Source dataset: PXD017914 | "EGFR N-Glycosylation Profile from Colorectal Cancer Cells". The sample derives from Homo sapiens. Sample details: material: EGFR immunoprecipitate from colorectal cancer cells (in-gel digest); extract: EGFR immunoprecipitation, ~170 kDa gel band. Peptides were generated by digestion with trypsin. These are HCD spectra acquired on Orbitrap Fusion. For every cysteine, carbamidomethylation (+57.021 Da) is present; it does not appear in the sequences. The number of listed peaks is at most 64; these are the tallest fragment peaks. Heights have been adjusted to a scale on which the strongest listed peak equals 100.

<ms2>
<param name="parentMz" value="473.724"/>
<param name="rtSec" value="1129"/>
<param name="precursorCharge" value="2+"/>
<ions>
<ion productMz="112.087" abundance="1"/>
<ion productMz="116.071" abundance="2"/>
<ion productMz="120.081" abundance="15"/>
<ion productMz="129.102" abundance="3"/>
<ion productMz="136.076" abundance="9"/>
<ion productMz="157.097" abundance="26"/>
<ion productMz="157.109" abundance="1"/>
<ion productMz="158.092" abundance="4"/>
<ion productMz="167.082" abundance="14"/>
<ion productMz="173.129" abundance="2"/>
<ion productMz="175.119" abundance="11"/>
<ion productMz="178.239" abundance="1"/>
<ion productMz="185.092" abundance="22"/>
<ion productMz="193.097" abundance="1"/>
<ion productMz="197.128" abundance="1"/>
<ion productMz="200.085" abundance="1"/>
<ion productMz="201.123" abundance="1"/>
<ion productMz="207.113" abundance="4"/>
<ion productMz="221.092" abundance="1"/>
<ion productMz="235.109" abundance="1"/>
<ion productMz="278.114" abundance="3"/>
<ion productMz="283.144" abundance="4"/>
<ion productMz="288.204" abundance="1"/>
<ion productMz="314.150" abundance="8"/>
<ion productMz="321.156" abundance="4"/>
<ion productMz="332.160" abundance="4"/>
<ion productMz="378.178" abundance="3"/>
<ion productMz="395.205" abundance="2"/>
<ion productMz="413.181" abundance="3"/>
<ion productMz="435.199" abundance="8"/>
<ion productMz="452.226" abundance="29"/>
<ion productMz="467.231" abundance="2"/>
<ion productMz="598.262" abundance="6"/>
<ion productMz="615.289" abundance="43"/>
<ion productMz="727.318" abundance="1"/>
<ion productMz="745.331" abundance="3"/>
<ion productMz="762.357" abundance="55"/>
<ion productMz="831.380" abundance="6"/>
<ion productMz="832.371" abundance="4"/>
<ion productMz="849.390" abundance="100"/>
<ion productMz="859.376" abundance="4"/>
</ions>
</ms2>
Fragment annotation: {"R-NH3 immonium": 112.087, "F immonium": 120.081, "a2": 157.097, "y1-H2O": 157.109, "y1-NH3": 158.092, "b2-H2O": 167.082, "y1": 175.119, "b2": 185.092, "int. SF-CO": 207.113, "int. SF": 235.109, "b3-H2O": 314.150, "b3": 332.160, "y5-NH3": 598.262, "y5": 615.289, "y6-NH3": 745.331, "y6": 762.357, "y7-H2O": 831.380, "y7-NH3": 832.371, "y7": 849.390}
Best hit: [Delta:H(2)C(2)]-ASFNNPDR
Est. probability: 0.80